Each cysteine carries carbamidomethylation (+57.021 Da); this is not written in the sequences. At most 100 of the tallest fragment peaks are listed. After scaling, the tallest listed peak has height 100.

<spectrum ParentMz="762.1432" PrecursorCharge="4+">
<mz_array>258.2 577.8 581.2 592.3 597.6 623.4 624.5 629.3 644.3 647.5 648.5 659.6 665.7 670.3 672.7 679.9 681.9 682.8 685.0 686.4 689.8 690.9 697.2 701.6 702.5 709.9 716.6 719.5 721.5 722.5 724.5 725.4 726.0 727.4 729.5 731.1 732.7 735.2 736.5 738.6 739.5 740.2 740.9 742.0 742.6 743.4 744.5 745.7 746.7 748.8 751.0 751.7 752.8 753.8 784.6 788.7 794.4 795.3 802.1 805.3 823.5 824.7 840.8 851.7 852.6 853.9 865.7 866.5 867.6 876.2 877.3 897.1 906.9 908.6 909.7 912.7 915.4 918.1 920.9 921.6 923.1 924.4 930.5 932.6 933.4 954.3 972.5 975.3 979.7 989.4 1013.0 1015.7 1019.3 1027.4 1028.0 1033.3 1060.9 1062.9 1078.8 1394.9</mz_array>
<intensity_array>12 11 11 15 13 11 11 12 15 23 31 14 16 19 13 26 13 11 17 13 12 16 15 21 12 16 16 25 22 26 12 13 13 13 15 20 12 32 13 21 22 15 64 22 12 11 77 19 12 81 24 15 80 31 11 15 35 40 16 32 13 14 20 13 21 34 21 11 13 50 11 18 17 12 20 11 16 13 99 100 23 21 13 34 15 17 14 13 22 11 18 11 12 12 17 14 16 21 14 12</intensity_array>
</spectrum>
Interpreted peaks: 719.5 -> y13^2 | 876.2 -> y16^2 | 932.6 -> y17^2 | 794.4 -> y21^3 | 920.9 -> y25^3 | 648.5 -> b11^2 | 748.8 -> b13^2 | 805.3 -> b14^2 | 258.2 -> a2 | 744.5 -> b20^3 or b7-18
Leading candidate: WVGGKHPCFIIAEIGQNHQGDIDVAKR, 99%
Elemental formula: C135H209N41O38S | Source protein: N-acetylneuraminate-9-phosphate synthase (Nans, Q99J77) | Protein's organism: Mus musculus | Observed mass: 3044.544 Da

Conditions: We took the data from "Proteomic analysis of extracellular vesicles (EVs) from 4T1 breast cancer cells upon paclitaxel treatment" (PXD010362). Origin (species): Mus musculus. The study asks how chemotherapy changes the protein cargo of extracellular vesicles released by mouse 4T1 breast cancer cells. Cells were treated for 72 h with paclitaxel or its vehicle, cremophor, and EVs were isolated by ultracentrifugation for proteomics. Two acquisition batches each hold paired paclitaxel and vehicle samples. Sample details: strain: 4T1; material: extracellular vesicles; treatment: paclitaxel; time: 72 h; medium: EV-depleted medium with 5% FBS. Tandem mass spectra were obtained on LTQ Orbitrap Elite. Expect fragment mass errors of up to 0.5 m/z.